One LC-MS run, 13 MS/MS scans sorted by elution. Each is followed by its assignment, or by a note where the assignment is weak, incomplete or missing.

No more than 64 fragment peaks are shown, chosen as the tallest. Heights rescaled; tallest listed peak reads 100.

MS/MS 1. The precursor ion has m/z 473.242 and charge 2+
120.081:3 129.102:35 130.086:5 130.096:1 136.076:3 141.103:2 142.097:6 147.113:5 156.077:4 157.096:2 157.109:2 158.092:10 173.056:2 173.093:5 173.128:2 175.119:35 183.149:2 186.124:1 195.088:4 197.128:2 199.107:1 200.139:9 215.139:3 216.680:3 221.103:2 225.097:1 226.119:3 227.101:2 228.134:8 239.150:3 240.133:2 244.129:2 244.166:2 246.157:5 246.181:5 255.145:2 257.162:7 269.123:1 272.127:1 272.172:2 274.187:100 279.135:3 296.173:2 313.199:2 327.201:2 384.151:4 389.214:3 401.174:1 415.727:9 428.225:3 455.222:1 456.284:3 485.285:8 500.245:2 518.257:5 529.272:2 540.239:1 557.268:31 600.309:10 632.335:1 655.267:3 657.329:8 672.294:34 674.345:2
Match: DGVREDVR
How sure: 98%
Cleavages seen: 7 of 7
Peak labels:
120.081 3 unassigned
129.102 35 internal-GV-CO
130.086 5 unassigned
130.096 1 unassigned
136.076 3 unassigned
141.103 2 unassigned
142.097 6 unassigned
147.113 5 unassigned
156.077 4 unassigned
157.096 2 internal-GV
157.109 2 y1-H2O
158.092 10 y1-NH3
173.056 2 b2
173.093 5 unassigned
173.128 2 unassigned
175.119 35 y1
183.149 2 unassigned
186.124 1 unassigned
195.088 4 unassigned
197.128 2 unassigned
199.107 1 unassigned
200.139 9 unassigned
215.139 3 unassigned
216.680 3 unassigned
221.103 2 unassigned
225.097 1 unassigned
226.119 3 unassigned
227.101 2 unassigned
228.134 8 unassigned
239.150 3 unassigned
240.133 2 unassigned
244.129 2 a3
244.166 2 unassigned
246.157 5 unassigned
246.181 5 unassigned
255.145 2 unassigned
257.162 7 y2-NH3
269.123 1 unassigned
272.127 1 b3
272.172 2 unassigned
274.187 100 y2
279.135 3 b5 2+
296.173 2 unassigned
313.199 2 internal-GVR
327.201 2 unassigned
384.151 4 unassigned
389.214 3 y3
401.174 1 unassigned
415.727 9 y7 2+
428.225 3 b4
455.222 1 unassigned
456.284 3 unassigned
485.285 8 unassigned
500.245 2 y4-H2O
518.257 5 y4
529.272 2 a5
540.239 1 b5-NH3
557.268 31 b5
600.309 10 unassigned
632.335 1 unassigned
655.267 3 b6-NH3
657.329 8 y5-NH3
672.294 34 b6
674.345 2 unassigned

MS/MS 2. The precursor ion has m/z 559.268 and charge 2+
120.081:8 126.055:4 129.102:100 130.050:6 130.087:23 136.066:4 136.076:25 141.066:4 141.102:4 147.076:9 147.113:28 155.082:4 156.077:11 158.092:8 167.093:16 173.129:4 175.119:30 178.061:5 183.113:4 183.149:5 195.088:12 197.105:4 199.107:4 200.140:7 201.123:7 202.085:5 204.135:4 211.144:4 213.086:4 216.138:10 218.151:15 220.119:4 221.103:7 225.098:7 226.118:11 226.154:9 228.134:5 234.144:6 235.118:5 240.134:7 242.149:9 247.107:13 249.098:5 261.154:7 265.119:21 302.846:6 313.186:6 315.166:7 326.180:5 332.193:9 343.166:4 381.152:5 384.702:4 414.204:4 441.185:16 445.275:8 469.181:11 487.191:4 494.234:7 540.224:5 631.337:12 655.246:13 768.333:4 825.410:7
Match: EYGHADLNAK
How sure: 98%
Cleavages seen: 7 of 9
Peak labels:
120.081 8 unassigned
126.055 4 unassigned
129.102 100 y1-H2O
130.050 6 unassigned
130.087 23 y1-NH3
136.066 4 unassigned
136.076 25 imm Y
141.066 4 unassigned
141.102 4 unassigned
147.076 9 unassigned
147.113 28 y1
155.082 4 unassigned
156.077 11 unassigned
158.092 8 unassigned
167.093 16 unassigned
173.129 4 unassigned
175.119 30 unassigned
178.061 5 unassigned
183.113 4 unassigned
183.149 5 unassigned
195.088 12 unassigned
197.105 4 unassigned
199.107 4 unassigned
200.140 7 y2-H2O
201.123 7 y2-NH3
202.085 5 unassigned
204.135 4 unassigned
211.144 4 unassigned
213.086 4 unassigned
216.138 10 unassigned
218.151 15 y2
220.119 4 unassigned
221.103 7 unassigned
225.098 7 unassigned
226.118 11 unassigned
226.154 9 unassigned
228.134 5 unassigned
234.144 6 unassigned
235.118 5 unassigned
240.134 7 unassigned
242.149 9 unassigned
247.107 13 unassigned
249.098 5 unassigned
261.154 7 unassigned
265.119 21 a2
302.846 6 unassigned
313.186 6 unassigned
315.166 7 y3-NH3
326.180 5 unassigned
332.193 9 y3
343.166 4 unassigned
381.152 5 internal-GHAD
384.702 4 y7 2+
414.204 4 unassigned
441.185 16 unassigned
445.275 8 y4
469.181 11 b4-H2O
487.191 4 b4
494.234 7 unassigned
540.224 5 b5-H2O
631.337 12 y6
655.246 13 b6-H2O
768.333 4 b7-H2O
825.410 7 y8

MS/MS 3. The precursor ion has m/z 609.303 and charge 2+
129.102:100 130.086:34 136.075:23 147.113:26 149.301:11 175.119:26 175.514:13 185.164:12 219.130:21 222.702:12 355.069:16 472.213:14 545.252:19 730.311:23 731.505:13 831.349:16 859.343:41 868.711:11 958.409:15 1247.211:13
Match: RAEDEEEVLK
How sure: 95%
Cleavages seen: 4 of 9
Peak labels:
129.102 100 y1-H2O
130.086 34 y1-NH3
136.075 23 unassigned
147.113 26 y1
149.301 11 unassigned
175.119 26 unassigned
175.514 13 unassigned
185.164 12 unassigned
219.130 21 unassigned
222.702 12 unassigned
355.069 16 unassigned
472.213 14 b4
545.252 19 unassigned
730.311 23 unassigned
731.505 13 unassigned
831.349 16 a7
859.343 41 b7
868.711 11 unassigned
958.409 15 b8
1247.211 13 unassigned

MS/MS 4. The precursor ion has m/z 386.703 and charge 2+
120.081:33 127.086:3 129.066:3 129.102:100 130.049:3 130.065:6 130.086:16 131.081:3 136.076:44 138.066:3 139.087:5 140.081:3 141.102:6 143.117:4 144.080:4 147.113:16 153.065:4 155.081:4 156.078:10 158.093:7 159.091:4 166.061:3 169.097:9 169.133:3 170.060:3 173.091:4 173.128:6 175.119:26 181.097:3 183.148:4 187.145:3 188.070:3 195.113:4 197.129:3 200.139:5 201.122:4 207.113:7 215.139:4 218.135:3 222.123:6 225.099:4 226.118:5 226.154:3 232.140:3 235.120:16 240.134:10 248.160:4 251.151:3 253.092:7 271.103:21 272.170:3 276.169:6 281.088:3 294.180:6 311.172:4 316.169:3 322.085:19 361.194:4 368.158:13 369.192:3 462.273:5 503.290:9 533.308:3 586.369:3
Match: none found

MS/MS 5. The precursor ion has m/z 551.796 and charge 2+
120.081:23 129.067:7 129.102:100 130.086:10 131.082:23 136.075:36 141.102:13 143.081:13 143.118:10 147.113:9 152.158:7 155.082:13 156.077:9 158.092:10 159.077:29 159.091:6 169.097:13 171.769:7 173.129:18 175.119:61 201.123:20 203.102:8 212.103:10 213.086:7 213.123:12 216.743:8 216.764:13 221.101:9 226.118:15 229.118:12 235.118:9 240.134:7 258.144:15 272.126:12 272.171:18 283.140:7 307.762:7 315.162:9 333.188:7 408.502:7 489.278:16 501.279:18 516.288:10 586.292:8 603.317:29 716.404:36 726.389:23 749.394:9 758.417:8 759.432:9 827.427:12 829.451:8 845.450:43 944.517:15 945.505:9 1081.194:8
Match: SAVELNSQVR
How sure: 98%
Cleavages seen: 6 of 9
Peak labels:
120.081 23 unassigned
129.067 7 unassigned
129.102 100 unassigned
130.086 10 unassigned
131.082 23 a2
136.075 36 unassigned
141.102 13 unassigned
143.081 13 unassigned
143.118 10 unassigned
147.113 9 unassigned
152.158 7 unassigned
155.082 13 unassigned
156.077 9 unassigned
158.092 10 y1-NH3
159.077 29 b2
159.091 6 unassigned
169.097 13 unassigned
171.769 7 unassigned
173.129 18 unassigned
175.119 61 y1
201.123 20 unassigned
203.102 8 unassigned
212.103 10 unassigned
213.086 7 unassigned
213.123 12 unassigned
216.743 8 unassigned
216.764 13 unassigned
221.101 9 unassigned
226.118 15 unassigned
229.118 12 unassigned
235.118 9 unassigned
240.134 7 b3-H2O
258.144 15 b3
272.126 12 unassigned
272.171 18 unassigned
283.140 7 unassigned
307.762 7 unassigned
315.162 9 unassigned
333.188 7 unassigned
408.502 7 unassigned
489.278 16 y4
501.279 18 unassigned
516.288 10 unassigned
586.292 8 y5-NH3
603.317 29 y5
716.404 36 y6
726.389 23 unassigned
749.394 9 unassigned
758.417 8 unassigned
759.432 9 unassigned
827.427 12 unassigned
829.451 8 unassigned
845.450 43 y7
944.517 15 y8
945.505 9 unassigned
1081.194 8 unassigned

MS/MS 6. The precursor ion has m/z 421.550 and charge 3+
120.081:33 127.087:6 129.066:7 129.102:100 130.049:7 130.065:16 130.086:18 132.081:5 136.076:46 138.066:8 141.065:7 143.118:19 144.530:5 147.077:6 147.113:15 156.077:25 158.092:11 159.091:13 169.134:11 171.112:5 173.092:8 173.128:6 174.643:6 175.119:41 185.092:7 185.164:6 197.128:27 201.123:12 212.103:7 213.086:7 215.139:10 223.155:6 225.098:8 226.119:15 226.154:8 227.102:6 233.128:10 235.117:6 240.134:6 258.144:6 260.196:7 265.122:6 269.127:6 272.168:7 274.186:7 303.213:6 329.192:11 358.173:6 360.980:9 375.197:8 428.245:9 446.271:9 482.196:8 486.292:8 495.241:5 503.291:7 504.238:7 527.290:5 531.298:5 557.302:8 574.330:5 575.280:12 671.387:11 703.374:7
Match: KEGIPYAEAER
How sure: 85%
Cleavages seen: 6 of 10
Peak labels:
120.081 33 unassigned
127.087 6 unassigned
129.066 7 unassigned
129.102 100 unassigned
130.049 7 unassigned
130.065 16 unassigned
130.086 18 unassigned
132.081 5 unassigned
136.076 46 imm Y
138.066 8 unassigned
141.065 7 unassigned
143.118 19 unassigned
144.530 5 unassigned
147.077 6 unassigned
147.113 15 unassigned
156.077 25 unassigned
158.092 11 y1-NH3
159.091 13 unassigned
169.134 11 unassigned
171.112 5 unassigned
173.092 8 unassigned
173.128 6 unassigned
174.643 6 unassigned
175.119 41 y1
185.092 7 unassigned
185.164 6 unassigned
197.128 27 unassigned
201.123 12 unassigned
212.103 7 unassigned
213.086 7 unassigned
215.139 10 unassigned
223.155 6 unassigned
225.098 8 unassigned
226.119 15 unassigned
226.154 8 unassigned
227.102 6 unassigned
233.128 10 unassigned
235.117 6 unassigned
240.134 6 b2-H2O
258.144 6 b2
260.196 7 unassigned
265.122 6 unassigned
269.127 6 unassigned
272.168 7 unassigned
274.186 7 unassigned
303.213 6 unassigned
329.192 11 unassigned
358.173 6 y3-NH3
360.980 9 unassigned
375.197 8 y3
428.245 9 b4
446.271 9 unassigned
482.196 8 unassigned
486.292 8 unassigned
495.241 5 unassigned
503.291 7 unassigned
504.238 7 y4
527.290 5 unassigned
531.298 5 unassigned
557.302 8 unassigned
574.330 5 unassigned
575.280 12 y5
671.387 11 unassigned
703.374 7 unassigned

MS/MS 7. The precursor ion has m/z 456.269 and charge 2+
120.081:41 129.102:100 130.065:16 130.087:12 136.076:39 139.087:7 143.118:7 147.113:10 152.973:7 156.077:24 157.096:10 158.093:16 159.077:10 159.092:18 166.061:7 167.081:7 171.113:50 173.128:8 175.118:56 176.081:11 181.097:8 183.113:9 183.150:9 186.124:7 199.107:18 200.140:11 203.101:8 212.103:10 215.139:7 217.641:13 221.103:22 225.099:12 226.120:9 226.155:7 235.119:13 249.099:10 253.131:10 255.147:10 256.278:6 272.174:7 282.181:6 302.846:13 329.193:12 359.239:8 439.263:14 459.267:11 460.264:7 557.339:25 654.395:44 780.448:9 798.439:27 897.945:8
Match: LGSPTPAIR
How sure: 90%
Cleavages seen: 6 of 8
Peak labels:
120.081 41 unassigned
129.102 100 unassigned
130.065 16 unassigned
130.087 12 unassigned
136.076 39 unassigned
139.087 7 unassigned
143.118 7 a2
147.113 10 unassigned
152.973 7 unassigned
156.077 24 unassigned
157.096 10 unassigned
158.093 16 y1-NH3
159.077 10 unassigned
159.092 18 unassigned
166.061 7 unassigned
167.081 7 unassigned
171.113 50 b2
173.128 8 unassigned
175.118 56 y1
176.081 11 unassigned
181.097 8 unassigned
183.113 9 unassigned
183.150 9 unassigned
186.124 7 unassigned
199.107 18 unassigned
200.140 11 unassigned
203.101 8 unassigned
212.103 10 unassigned
215.139 7 unassigned
217.641 13 unassigned
221.103 22 unassigned
225.099 12 unassigned
226.120 9 unassigned
226.155 7 unassigned
235.119 13 unassigned
249.099 10 unassigned
253.131 10 unassigned
255.147 10 unassigned
256.278 6 unassigned
272.174 7 unassigned
282.181 6 internal-PAI
302.846 13 unassigned
329.193 12 unassigned
359.239 8 y3
439.263 14 y4-NH3
459.267 11 unassigned
460.264 7 unassigned
557.339 25 y5
654.395 44 y6
780.448 9 unassigned
798.439 27 y8
897.945 8 unassigned

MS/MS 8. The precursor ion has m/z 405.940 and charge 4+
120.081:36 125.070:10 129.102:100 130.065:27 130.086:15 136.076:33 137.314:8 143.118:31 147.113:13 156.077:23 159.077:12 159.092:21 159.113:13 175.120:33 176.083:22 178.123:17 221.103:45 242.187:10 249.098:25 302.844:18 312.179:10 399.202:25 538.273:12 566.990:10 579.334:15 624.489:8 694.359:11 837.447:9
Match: unidentified

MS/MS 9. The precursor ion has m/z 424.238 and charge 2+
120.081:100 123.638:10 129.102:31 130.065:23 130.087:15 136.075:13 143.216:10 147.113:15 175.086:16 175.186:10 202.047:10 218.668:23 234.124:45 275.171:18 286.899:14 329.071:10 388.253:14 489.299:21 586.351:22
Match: NFPTLGAK
How sure: 95%
Cleavages seen: 5 of 7
Peak labels:
120.081 100 imm F
123.638 10 unassigned
129.102 31 y1-H2O
130.065 23 unassigned
130.087 15 y1-NH3
136.075 13 unassigned
143.216 10 unassigned
147.113 15 y1
175.086 16 unassigned
175.186 10 unassigned
202.047 10 unassigned
218.668 23 unassigned
234.124 45 a2
275.171 18 y3
286.899 14 unassigned
329.071 10 unassigned
388.253 14 y4
489.299 21 y5
586.351 22 y6

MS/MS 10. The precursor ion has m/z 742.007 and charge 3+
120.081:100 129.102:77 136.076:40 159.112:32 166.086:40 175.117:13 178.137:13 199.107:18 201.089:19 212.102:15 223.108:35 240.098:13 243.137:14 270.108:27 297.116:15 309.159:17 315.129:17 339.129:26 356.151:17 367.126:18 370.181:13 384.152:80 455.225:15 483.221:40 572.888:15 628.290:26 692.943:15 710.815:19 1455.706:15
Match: none found

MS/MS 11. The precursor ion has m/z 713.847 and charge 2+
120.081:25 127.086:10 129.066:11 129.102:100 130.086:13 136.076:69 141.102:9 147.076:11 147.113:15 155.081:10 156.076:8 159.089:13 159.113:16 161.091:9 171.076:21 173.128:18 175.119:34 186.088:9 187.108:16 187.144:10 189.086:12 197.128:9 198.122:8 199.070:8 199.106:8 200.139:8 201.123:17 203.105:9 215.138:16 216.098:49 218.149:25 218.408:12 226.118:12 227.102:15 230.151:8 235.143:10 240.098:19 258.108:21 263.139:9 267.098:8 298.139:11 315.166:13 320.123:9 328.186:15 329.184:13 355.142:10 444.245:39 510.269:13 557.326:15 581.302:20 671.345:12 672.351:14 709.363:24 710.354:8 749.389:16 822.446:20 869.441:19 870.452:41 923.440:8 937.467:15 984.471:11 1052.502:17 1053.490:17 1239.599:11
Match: TSSVDDLQATFSR
How sure: 98%
Cleavages seen: 8 of 12
Peak labels:
120.081 25 imm F
127.086 10 unassigned
129.066 11 unassigned
129.102 100 unassigned
130.086 13 unassigned
136.076 69 unassigned
141.102 9 unassigned
147.076 11 unassigned
147.113 15 unassigned
155.081 10 unassigned
156.076 8 unassigned
159.089 13 unassigned
159.113 16 unassigned
161.091 9 a2
171.076 21 b2-H2O
173.128 18 unassigned
175.119 34 y1
186.088 9 unassigned
187.108 16 unassigned
187.144 10 unassigned
189.086 12 b2
197.128 9 unassigned
198.122 8 unassigned
199.070 8 unassigned
199.106 8 unassigned
200.139 8 unassigned
201.123 17 unassigned
203.105 9 unassigned
215.138 16 unassigned
216.098 49 unassigned
218.149 25 unassigned
218.408 12 unassigned
226.118 12 unassigned
227.102 15 unassigned
230.151 8 unassigned
235.143 10 unassigned
240.098 19 unassigned
258.108 21 b3-H2O
263.139 9 unassigned
267.098 8 unassigned
298.139 11 unassigned
315.166 13 unassigned
320.123 9 unassigned
328.186 15 unassigned
329.184 13 unassigned
355.142 10 unassigned
444.245 39 unassigned
510.269 13 y4
557.326 15 unassigned
581.302 20 y5
671.345 12 unassigned
672.351 14 unassigned
709.363 24 y6
710.354 8 unassigned
749.389 16 unassigned
822.446 20 y7
869.441 19 unassigned
870.452 41 unassigned
923.440 8 unassigned
937.467 15 y8
984.471 11 unassigned
1052.502 17 y9
1053.490 17 unassigned
1239.599 11 unassigned

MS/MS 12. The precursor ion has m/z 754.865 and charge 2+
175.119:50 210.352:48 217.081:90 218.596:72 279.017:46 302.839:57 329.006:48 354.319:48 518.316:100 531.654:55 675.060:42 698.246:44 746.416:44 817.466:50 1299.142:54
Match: TDTSATDALDLMVR
How sure: 90%
Cleavages seen: 5 of 13
Peak labels:
175.119 50 y1
210.352 48 unassigned
217.081 90 b2
218.596 72 unassigned
279.017 46 unassigned
302.839 57 unassigned
329.006 48 unassigned
354.319 48 unassigned
518.316 100 y4
531.654 55 unassigned
675.060 42 unassigned
698.246 44 unassigned
746.416 44 y6
817.466 50 y7
1299.142 54 unassigned

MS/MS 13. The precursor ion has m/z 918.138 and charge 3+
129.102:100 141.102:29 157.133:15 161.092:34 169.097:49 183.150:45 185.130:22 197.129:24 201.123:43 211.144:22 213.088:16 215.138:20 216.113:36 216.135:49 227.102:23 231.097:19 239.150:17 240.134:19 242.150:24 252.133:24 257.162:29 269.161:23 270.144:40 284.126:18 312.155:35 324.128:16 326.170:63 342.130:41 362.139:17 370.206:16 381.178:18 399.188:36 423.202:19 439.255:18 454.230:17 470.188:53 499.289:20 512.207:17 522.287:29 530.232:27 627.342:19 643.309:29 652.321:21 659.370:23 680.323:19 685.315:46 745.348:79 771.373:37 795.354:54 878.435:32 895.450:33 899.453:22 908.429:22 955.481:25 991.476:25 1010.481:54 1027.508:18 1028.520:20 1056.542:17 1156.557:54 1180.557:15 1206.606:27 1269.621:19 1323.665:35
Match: SKPEDQPIDITVPATEMLQKQELAA
How sure: 85%
Cleavages seen: 7 of 24
Source protein: DUS-like FMN-binding domain-containing protein (ALT_1915, A0AAN4T8A1)
Peak labels:
129.102 100 unassigned
141.102 29 unassigned
157.133 15 unassigned
161.092 34 y2
169.097 49 unassigned
183.150 45 unassigned
185.130 22 unassigned
197.129 24 unassigned
201.123 43 unassigned
211.144 22 unassigned
213.088 16 unassigned
215.138 20 unassigned
216.113 36 unassigned
216.135 49 b2
227.102 23 unassigned
231.097 19 unassigned
239.150 17 unassigned
240.134 19 unassigned
242.150 24 unassigned
252.133 24 unassigned
257.162 29 unassigned
269.161 23 unassigned
270.144 40 unassigned
284.126 18 unassigned
312.155 35 unassigned
324.128 16 unassigned
326.170 63 unassigned
342.130 41 unassigned
362.139 17 unassigned
370.206 16 unassigned
381.178 18 unassigned
399.188 36 unassigned
423.202 19 unassigned
439.255 18 unassigned
454.230 17 unassigned
470.188 53 unassigned
499.289 20 unassigned
512.207 17 unassigned
522.287 29 unassigned
530.232 27 unassigned
627.342 19 unassigned
643.309 29 unassigned
652.321 21 unassigned
659.370 23 y6
680.323 19 unassigned
685.315 46 b6
745.348 79 unassigned
771.373 37 unassigned
795.354 54 unassigned
878.435 32 b8-NH3
895.450 33 b8
899.453 22 unassigned
908.429 22 unassigned
955.481 25 unassigned
991.476 25 unassigned
1010.481 54 b9
1027.508 18 unassigned
1028.520 20 unassigned
1056.542 17 unassigned
1156.557 54 unassigned
1180.557 15 unassigned
1206.606 27 b11-H2O
1269.621 19 unassigned
1323.665 35 b12

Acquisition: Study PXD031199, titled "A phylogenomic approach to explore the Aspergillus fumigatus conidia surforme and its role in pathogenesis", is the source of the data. Sample details: material: conidial surface peptides (trypsin shaving); medium: potato dextrose agar. The sample was digested using trypsin. These spectra were measured on Q Exactive HF.